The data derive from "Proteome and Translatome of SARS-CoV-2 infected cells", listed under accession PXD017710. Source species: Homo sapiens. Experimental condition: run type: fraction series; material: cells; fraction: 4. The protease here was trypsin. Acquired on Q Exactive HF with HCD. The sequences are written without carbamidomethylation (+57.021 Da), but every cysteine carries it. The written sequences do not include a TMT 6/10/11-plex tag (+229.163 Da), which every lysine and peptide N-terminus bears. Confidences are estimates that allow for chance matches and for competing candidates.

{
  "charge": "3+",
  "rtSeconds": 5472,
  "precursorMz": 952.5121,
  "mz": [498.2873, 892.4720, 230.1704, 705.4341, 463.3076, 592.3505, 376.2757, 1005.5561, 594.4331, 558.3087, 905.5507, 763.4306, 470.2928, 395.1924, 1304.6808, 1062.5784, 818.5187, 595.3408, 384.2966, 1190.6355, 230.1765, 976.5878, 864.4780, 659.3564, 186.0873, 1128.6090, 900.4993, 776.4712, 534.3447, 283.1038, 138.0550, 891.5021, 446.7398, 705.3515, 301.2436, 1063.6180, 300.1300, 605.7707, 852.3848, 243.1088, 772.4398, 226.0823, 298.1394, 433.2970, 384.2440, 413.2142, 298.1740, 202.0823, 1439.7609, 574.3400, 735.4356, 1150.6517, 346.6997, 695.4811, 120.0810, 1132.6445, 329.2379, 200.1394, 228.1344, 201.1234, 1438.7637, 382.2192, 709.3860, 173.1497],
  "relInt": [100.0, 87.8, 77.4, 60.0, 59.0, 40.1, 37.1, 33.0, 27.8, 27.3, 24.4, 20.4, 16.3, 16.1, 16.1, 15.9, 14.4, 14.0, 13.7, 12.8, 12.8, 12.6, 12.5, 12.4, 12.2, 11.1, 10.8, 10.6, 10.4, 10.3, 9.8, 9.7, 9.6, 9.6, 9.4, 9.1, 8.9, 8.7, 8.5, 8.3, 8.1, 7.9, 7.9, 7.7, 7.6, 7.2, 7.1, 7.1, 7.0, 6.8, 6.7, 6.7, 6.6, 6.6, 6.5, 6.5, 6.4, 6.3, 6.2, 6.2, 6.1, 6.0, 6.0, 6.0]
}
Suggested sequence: PGNPPAEIGQNISSNSSASILESK
Certainty: secure, 99%
Calculated mass: 2854.5078 Da
Precursor mass error: +2.3 ppm
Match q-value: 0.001
Protein: Bifunctional glutamate/proline--tRNA ligase (EPRS1, P07814)
Protein positions: 801-824
Taxon: Homo sapiens
Neutral mass: 2854.514 Da
Annotated peaks:
498.2873,b(3)
892.4720,b(7)
230.1704,cleaved tag
705.4341,y(4)
463.3076,y(2)
592.3505,y(3)
376.2757,y(1)
1005.5561,b(8)
905.5507,y(6)
763.4306,b(6)
470.2928,a(3)
395.1924,PPAE internal
1304.6808,b(11)
1062.5784,b(9)
818.5187,y(5)
595.3408,b(4)
1190.6355,b(10)
976.5878,y(7)
864.4780,a(7)
186.0873,GQ internal
1063.6180,y(8)
300.1300,GQN internal
243.1088,QN internal
298.1394,PAE internal
384.2440,b(2)
413.2142,IGQN internal
202.0823,SN internal
1439.7609,y(12) iso1
574.3400,y(3)-H2O
735.4356,a(6)
1150.6517,y(9)
1132.6445,y(9)-H2O
200.1394,NI-CO internal
228.1344,NI internal
201.1234,IS internal
1438.7637,y(12)